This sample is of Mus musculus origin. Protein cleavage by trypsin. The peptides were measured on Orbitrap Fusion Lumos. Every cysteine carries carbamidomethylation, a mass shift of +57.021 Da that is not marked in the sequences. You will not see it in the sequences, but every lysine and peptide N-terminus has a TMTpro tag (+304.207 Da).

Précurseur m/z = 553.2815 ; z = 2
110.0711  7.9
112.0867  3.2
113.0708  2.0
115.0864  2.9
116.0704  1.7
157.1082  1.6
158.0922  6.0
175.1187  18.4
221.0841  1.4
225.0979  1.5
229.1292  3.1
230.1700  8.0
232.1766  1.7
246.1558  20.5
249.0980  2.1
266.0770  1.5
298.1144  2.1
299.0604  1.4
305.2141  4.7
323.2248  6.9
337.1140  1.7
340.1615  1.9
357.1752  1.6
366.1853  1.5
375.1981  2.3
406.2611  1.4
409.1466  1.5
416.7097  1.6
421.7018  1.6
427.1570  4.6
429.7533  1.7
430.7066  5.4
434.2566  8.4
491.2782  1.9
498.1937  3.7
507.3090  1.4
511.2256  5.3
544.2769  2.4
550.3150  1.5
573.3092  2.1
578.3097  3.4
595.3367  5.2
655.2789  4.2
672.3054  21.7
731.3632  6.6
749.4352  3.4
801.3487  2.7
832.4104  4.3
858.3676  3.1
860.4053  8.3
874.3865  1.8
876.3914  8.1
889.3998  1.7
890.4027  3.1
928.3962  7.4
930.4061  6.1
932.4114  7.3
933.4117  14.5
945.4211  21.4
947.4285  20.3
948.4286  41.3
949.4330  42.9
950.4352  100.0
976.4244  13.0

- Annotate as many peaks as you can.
  672.3054	y6
246.1558	y2
175.1187	y1
434.2566	b1
860.4053	b5
110.0711	H immonium
731.3632	b4
158.0922	y1-NH3
430.7066	b5^2
511.2256	y4-NH3
305.2141	cleaved tag
427.1570	GSH[Oxidation]E internal
832.4104	a5
655.2789	y6-NH3
578.3097	b3
112.0867	R-NH3 immonium
229.1292	y2-NH3
544.2769	precursor-H2O^2
375.1981	y3
298.1144	GSH[Oxidation] internal
491.2782	b2
157.1082	y1-H2O
421.7018	b5-H2O^2
550.3150	a3
366.1853	b4^2
406.2611	a1

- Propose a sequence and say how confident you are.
  EGSH[Oxidation]EAR
Confidence: very likely, 90%
Next best: none found